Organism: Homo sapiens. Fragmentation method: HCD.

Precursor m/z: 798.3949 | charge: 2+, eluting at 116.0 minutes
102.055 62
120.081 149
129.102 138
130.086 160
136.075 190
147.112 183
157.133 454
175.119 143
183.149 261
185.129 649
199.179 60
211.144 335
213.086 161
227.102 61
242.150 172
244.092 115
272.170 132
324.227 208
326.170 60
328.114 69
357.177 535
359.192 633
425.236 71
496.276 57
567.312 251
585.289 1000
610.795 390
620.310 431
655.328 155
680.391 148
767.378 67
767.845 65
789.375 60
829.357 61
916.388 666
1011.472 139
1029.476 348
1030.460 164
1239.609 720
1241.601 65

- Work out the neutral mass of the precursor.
  The value is 1594.775 Da, the product of (m/z − 1.00728) and 2.

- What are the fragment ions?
  585.29 = y5, 1239.61 = y11, 916.39 = y8, 185.13 = b2, 359.19 = y3, 357.18 = b4, 157.13 = a2, 620.31 = y11²⁺, 1029.48 = y9, 211.14 = internal PL, 183.15 = internal PL-CO, 567.31 = b6, 324.23 = internal PLL, 147.11 = y1, 242.15 = b3, 213.09 = internal DP, 130.09 = y1-NH3, 655.33 = internal PLLSED, 680.39 = b7, 1011.47 = y9-H2O, 129.10 = y1-H2O, 244.09 = internal AGD, 102.06 = Imm-E, 227.10 = internal PE, 829.36 = y7, 326.17 = internal DPL

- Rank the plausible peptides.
  LAGDPLLSEDPEPDK, probability 0.99

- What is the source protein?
  GEM-interacting protein (GMIP, Q9P107), residues 40 to 54.